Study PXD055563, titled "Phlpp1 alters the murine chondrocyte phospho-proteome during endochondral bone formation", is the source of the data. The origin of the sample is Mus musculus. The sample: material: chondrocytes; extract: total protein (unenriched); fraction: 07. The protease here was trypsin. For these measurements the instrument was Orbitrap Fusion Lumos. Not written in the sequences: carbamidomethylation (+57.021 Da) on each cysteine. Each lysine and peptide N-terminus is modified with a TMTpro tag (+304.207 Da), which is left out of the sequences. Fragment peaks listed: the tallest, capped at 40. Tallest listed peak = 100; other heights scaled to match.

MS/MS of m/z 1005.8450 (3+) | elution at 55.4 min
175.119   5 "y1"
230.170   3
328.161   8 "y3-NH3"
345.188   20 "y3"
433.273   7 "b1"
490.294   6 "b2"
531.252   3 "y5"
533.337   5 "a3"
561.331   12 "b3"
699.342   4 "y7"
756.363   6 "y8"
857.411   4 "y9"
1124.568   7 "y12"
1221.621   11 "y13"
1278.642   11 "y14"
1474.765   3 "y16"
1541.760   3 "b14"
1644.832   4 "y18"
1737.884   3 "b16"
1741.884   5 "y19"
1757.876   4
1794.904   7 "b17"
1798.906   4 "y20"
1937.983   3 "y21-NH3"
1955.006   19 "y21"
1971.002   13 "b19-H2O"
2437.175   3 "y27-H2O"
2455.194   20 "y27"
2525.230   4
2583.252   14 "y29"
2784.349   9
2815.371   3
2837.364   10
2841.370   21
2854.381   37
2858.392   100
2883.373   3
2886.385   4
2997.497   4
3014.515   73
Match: QGAP[Oxidation]GASGDRGPP[Oxidation]GPVGPPGLTGPAGEP[Oxidation]GR, 0.65; something else, 0.35
Precursor neutral mass: 3014.513 Da